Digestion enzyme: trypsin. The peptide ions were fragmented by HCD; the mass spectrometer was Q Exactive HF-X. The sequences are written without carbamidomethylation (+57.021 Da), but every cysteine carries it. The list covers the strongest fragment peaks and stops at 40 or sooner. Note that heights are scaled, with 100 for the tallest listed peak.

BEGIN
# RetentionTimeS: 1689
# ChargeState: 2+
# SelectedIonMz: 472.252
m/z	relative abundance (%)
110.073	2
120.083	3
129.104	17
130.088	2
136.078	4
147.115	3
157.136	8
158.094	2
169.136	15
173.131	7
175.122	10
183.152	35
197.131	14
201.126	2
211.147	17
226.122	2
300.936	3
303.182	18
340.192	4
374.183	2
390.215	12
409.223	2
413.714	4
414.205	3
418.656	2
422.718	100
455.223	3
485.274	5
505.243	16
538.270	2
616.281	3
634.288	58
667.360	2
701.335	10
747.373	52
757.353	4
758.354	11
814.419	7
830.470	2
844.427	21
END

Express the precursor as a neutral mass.
Computed: 942.489 Da. Method: (m/z − 1.00728) × 2.

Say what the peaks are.
y1-NH3+	158.094
a2+	169.136
y1+	175.122
internal PL-CO	183.152
b2+	197.131
internal PL	211.147
internal PLE	340.192
y3+	390.215
y7-H2O++	413.714
y7-NH3++	414.205
y7++	422.718
internal PLED	455.223
y4+	505.243
y5-H2O+	616.281
y5+	634.288
y6+	747.373
y7+	844.427

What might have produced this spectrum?
VPLEDTNR
Certainty: confident
Competing matches: nothing close